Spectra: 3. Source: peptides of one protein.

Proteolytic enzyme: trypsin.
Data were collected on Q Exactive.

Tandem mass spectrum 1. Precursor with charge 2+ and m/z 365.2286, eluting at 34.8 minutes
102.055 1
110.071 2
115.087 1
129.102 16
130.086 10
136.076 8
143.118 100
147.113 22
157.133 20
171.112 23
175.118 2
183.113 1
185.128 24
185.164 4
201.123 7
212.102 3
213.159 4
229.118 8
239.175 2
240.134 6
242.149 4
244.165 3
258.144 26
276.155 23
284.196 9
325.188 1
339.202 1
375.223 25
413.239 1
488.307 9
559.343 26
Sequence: GLAIVEK
Est. probability: 98%
Assigned peaks:
143.118	a2
559.343	y5
258.144	y2-18
375.223	y3
185.128	LA internal
171.112	b2
276.155	y2
147.113	y1
157.133	LA-28 internal
129.102	y1-18
130.086	y1-17
284.196	AIV internal
488.307	y4
229.118	VE internal
201.123	VE-28 internal
242.149	b3
213.159	IV internal
185.164	IV-28 internal
102.055	E immonium
413.239	AIVE internal

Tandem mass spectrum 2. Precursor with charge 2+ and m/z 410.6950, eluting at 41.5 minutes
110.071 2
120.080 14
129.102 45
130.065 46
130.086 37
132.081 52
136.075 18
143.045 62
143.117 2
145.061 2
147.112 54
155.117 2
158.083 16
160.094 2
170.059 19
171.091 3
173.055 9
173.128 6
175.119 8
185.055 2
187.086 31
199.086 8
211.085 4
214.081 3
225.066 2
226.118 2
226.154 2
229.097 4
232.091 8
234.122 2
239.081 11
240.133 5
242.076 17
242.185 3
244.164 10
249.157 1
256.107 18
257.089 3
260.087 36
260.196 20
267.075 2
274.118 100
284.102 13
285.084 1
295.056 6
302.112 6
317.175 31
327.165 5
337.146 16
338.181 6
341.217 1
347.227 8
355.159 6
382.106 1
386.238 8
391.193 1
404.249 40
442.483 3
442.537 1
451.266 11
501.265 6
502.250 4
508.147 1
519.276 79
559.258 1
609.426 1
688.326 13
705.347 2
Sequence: DWDGSLK
Est. probability: 99%
Assigned peaks:
274.118	a2
519.276	y5
147.112	y1
129.102	y1-18
404.249	y4
130.086	y1-17
260.087	DGS internal
260.196	y2
242.076	DGS-18 internal
284.102	b2-18
688.326	y6-17
173.055	DG internal
347.227	y3
386.238	y4-18
501.265	y5-18
302.112	b2
502.250	y5-17
242.185	y2-18
145.061	GS internal
705.347	y6

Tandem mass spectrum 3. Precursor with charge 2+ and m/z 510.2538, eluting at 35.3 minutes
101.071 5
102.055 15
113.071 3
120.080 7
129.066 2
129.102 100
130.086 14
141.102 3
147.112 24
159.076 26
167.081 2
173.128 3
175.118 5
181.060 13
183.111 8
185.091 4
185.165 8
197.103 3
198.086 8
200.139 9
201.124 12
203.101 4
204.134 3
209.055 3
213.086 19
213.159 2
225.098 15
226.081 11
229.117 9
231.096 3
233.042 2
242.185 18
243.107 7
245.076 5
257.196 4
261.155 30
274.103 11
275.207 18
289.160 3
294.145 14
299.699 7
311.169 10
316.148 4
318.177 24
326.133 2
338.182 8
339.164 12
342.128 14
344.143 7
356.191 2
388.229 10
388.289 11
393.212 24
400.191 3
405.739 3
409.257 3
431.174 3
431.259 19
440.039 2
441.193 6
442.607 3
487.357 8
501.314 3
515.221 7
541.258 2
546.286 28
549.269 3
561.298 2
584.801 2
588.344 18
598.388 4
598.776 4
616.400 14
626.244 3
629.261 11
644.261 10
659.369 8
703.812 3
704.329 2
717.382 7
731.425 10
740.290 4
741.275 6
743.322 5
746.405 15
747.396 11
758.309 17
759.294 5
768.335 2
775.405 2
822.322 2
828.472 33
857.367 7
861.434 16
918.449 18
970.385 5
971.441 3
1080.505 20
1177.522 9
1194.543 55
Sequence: TGDSLDLGGGK
Est. probability: 99%
Assigned peaks:
129.102	y1-18
261.155	y3
546.286	y6
159.076	b2
147.112	y1
318.177	y4
431.259	y5
918.449	y10
861.434	y9
746.405	y8
130.086	y1-17
274.103	b3
659.369	y7
316.148	DSL internal
431.174	DSLD internal
204.134	y2
Probably co-isolated: QNLVENREDNPDEVLKK, 4+, precursor 510.76. Ions: b2 243.107, y2 275.207, b3 356.191, y3 388.289, y4 487.357, y5 616.400, y6 731.425

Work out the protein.
Flavodoxin-like domain-containing protein (HMPREF9195_01454, A0AA87NLP7, Treponema medium).

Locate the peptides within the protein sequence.
DWDGSLK (54-60), GLAIVEK (110-116), TGDSLDLGGGK (129-139).

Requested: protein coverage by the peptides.
Coverage: 25 of 409 residues, 6%.